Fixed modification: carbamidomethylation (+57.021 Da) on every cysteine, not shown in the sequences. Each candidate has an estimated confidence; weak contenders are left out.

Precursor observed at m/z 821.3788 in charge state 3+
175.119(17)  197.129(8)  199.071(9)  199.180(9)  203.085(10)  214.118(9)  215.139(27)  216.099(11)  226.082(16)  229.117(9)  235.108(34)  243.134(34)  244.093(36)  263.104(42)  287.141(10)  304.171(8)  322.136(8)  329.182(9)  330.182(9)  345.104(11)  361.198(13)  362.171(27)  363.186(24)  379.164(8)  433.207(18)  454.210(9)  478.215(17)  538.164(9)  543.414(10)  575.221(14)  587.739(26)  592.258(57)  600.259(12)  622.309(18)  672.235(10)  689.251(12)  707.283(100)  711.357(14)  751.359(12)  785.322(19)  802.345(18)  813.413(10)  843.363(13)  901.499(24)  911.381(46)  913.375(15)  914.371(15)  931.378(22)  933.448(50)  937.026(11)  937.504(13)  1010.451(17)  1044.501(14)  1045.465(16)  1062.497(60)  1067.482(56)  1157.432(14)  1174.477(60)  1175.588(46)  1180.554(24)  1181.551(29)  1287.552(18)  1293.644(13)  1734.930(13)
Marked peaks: b2 = 203.085, int(LE-CO) = 215.139, int(EN-CO) = 216.099, int(EN-H2O) = 226.082, int(LD) = 229.117, int(LE) = 243.134, int(EN) = 244.093, int(DND) = 345.104, y3 = 363.186, y4 = 478.215, b5 = 575.221, y5 = 592.258, b6-NH3 = 672.235, b6 = 689.251, y6 = 707.283, b7-NH3 = 785.322, b7 = 802.345, b8-H2O = 913.375, b8-NH3 = 914.371, b8 = 931.378, y8 = 933.448, y9-H2O = 1044.501, y9-NH3 = 1045.465, y9 = 1062.497, b10-NH3 = 1157.432, b10 = 1174.477, y10 = 1175.588, b11 = 1287.552
Leading candidate: MAENENLENEILEILDNDSEK (99%)
Modified residues: none; Calculated monoisotopic mass: 2461.1166 Da; Error: -0.8 ppm; Intensity explained: 55%; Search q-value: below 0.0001; Order not fixed by the main ion series: M1-A2, E3-E5, N9-E10, S19-K21

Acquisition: Proteolytic enzyme: trypsin. Tandem mass spectra were obtained by HCD.